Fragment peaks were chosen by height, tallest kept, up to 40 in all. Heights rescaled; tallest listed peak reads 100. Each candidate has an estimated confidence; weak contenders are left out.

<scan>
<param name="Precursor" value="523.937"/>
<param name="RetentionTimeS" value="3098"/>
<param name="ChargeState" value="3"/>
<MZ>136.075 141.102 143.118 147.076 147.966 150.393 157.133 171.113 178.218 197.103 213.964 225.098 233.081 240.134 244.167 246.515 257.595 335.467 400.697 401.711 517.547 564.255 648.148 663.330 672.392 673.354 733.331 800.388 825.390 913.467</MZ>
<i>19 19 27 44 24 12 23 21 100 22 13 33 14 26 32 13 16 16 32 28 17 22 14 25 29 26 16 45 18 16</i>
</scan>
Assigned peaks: 564.26 is y4 | 663.33 is y5 | 800.39 is y6 | 400.70 is y6++ | 913.47 is y7 | 673.35 is y11++ | 225.10 is b2 | 197.10 is a2
First choice: SHAIFTIHVC[Carbamidomethyl]QTR (90%)
PTMs: carbamidomethylation on C10 | Formula: C68H108N22O19S | Calculated mass: 1568.7882 Da | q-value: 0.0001 | Source protein: Kinesin-like protein KIF21A (KIF21A, Q7Z4S6) | Taxon: Homo sapiens | Neutral mass: 1568.789 Da | Order not shown by the fragments: S1-H2, A3-T6, C10-R13

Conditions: Organism of origin: Homo sapiens. Conditions of this sample: strain: HEK293T; material: cells; genotype: mysterin RING finger mutant (H4014N) overexpression; extract: K-ε-GG ubiquitin remnant peptide enrichment. Proteins were cut into peptides with trypsin. Data were collected with HCD fragmentation on Orbitrap Fusion Lumos.